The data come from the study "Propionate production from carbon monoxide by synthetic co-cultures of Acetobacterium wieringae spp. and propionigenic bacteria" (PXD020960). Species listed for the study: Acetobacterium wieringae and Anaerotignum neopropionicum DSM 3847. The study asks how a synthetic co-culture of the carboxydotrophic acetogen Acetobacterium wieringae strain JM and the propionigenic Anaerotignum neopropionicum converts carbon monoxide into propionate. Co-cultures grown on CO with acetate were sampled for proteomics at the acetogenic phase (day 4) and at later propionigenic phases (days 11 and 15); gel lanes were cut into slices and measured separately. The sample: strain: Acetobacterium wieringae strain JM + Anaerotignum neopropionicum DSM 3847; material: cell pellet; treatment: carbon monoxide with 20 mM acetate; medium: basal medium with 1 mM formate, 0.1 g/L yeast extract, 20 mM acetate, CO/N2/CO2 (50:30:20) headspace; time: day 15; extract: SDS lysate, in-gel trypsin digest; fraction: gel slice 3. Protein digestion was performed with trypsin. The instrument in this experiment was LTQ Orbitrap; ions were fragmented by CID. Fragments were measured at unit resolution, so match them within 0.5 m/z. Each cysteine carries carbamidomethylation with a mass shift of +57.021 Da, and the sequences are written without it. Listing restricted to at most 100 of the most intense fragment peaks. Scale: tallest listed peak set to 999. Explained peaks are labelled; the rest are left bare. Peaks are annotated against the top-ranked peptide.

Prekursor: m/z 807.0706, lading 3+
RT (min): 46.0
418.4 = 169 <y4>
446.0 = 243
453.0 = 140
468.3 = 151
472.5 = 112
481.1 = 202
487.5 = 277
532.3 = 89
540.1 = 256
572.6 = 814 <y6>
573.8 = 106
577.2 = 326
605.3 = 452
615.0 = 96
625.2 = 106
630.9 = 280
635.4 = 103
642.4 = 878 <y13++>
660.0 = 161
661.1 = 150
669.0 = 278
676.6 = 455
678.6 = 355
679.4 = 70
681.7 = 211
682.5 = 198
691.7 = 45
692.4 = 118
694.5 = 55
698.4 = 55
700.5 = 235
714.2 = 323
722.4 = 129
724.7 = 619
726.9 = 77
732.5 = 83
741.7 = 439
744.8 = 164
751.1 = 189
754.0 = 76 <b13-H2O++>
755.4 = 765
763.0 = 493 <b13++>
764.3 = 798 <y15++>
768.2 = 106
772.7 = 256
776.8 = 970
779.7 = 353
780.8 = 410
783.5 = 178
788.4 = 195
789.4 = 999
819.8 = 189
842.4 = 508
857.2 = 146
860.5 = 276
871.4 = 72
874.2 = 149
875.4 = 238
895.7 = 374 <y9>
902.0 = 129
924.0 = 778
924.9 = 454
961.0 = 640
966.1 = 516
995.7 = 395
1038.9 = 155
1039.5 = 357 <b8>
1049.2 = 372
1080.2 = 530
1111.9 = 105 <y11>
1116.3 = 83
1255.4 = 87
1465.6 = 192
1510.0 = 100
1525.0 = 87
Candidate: ELLDEYEFPGDDTPIIPGSALK
Estimated probability: 0.90
Could also be: -
Formula: C110H167N23O38
Calculated mass: 2418.1842 Da
Precursor error: +2.4 ppm
Bond coverage: 7 of 21
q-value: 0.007
Source protein: Elongation factor Tu (tufA_2, A0A1F2PCN9)
Protein positions: 157-178
Precursor neutral mass: 2418.190 Da
Order not fixed by the main ion series: E1-E7, G10-D11, D12-T13, P14-I16, P17-G18, S19-K22